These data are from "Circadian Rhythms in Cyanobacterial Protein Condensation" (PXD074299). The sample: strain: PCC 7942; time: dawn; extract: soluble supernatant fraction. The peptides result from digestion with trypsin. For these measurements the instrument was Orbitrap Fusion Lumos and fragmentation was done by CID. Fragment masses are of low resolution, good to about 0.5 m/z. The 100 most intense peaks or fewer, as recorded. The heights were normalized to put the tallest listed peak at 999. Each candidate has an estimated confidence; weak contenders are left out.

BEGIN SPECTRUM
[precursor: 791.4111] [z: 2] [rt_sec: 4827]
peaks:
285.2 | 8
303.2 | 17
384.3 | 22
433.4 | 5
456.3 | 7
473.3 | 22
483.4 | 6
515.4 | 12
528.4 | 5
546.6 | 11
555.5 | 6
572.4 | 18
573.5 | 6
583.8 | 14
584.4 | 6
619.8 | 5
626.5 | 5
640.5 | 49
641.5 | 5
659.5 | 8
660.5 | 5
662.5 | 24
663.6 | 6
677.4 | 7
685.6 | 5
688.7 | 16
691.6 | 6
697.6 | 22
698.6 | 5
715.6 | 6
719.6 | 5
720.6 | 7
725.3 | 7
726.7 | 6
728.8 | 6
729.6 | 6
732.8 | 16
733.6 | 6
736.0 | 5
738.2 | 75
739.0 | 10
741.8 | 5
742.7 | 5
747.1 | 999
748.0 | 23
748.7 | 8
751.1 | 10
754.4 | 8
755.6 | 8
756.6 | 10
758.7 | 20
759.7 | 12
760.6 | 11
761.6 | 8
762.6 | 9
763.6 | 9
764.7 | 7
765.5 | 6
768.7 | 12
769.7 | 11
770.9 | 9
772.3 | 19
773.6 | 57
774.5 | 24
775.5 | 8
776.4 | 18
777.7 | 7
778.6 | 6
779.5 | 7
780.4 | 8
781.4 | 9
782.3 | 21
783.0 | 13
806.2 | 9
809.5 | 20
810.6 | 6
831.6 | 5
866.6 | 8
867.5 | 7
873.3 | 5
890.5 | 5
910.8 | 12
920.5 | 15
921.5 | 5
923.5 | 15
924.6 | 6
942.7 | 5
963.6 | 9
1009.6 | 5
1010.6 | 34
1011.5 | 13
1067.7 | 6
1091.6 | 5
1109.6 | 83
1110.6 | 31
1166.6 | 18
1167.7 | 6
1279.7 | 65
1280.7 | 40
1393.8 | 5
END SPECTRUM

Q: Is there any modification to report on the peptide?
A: Yes; a TMT 6/10/11-plex tag on the N-terminus and oxidation on M5.

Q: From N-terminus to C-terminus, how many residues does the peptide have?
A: The peptide has 14 residues.

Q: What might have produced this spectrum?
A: (tmt)-DGLFM(ox)GGSVGINVA (prob. 99%)

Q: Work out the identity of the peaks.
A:
- 384.3: b2-H2O
- 473.3: y5
- 662.5: b4
- 663.6: b4 13C
- 773.6: y9
- 774.5: y9 13C
- 1010.6: b8
- 1011.5: b8 13C
- 1109.6: b9
- 1110.6: b9 13C
- 1279.7: b11
- 1280.7: b11 13C